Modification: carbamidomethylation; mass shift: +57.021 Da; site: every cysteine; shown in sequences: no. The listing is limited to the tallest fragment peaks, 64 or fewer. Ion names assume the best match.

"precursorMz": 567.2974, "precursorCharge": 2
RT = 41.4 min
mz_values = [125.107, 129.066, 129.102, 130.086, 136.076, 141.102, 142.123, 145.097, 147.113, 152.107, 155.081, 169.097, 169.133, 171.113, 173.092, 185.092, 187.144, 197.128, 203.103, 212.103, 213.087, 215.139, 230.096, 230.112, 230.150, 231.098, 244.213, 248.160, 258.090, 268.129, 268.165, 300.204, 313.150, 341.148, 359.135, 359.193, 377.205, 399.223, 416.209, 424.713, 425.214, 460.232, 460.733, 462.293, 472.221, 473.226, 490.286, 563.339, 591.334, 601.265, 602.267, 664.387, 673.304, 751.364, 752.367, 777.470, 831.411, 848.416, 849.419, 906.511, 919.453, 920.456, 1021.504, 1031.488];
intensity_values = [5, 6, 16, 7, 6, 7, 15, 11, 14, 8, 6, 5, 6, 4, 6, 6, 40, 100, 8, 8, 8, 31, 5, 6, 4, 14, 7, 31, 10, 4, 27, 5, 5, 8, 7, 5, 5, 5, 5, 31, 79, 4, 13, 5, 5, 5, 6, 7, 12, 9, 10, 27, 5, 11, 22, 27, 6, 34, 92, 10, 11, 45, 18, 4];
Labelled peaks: y1 at 147.11, y2 at 248.16, y3 at 377.21, y4 at 490.29, y5 at 591.33, y6 at 751.36, y7 at 848.42, y7^2 at 424.71, y8 at 919.45, y8^2 at 460.23, b2 at 215.14, y1-H2O at 129.10, y1-NH3 at 130.09, y2-H2O at 230.15, y3-H2O at 359.19, b2-H2O at 197.13, b3-H2O at 268.17, a2 at 187.14, internal PCT at 359.14, internal PCTL at 472.22, internal PCTLE at 601.27
Proposed sequence: LTAPCTLETK
Confidence: 99%
Modified residues: only the fixed ones; Calculated mass: 1132.5798 Da; Error: +0.4 ppm; Bond coverage: 8 of 9; Order not shown by the fragments: L1-T2

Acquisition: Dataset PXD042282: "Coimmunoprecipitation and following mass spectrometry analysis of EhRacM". Organism: Entamoeba histolytica HM-1:IMSS. Sample details: strain: HM-1:IMSS; material: trophozoites; genotype: HA-EhRacM overexpression; treatment: DSP crosslinking; medium: BIS medium; extract: anti-HA co-immunoprecipitation eluate. Proteins were proteolysed with trypsin. Measurements were performed with Orbitrap Fusion Lumos as the instrument.